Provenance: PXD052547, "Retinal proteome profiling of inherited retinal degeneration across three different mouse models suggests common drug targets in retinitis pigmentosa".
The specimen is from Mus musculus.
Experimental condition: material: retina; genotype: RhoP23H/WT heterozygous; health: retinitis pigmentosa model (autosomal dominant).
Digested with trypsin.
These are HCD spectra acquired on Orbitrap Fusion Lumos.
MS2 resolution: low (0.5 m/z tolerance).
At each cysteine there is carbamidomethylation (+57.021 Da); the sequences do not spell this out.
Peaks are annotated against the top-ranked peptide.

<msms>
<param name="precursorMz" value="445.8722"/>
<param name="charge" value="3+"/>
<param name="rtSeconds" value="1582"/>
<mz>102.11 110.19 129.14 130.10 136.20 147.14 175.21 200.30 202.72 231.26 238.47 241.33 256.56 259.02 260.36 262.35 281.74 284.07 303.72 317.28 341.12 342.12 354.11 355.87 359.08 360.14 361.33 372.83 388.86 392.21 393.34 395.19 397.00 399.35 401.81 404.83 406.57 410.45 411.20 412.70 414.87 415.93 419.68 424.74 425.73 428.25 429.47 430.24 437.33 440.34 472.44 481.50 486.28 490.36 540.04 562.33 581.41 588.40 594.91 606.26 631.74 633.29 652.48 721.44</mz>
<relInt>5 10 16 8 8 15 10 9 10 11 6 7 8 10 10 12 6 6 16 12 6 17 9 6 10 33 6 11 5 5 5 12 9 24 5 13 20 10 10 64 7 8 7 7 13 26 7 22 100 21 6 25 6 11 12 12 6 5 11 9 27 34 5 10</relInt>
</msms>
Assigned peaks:
317.28: b4
260.36: b6^2+ or b3
175.21: y1
581.41: b12^2+
Sequence: TSAGTTDPEEATR
Posterior probability: 0.55
Other possibilities: EEPM(+15.99)EIDDTIK (0.05); another sequence or form (0.40)
More than one peptide fits the precursor and some of the fragments.
Observed mass: 1334.595 Da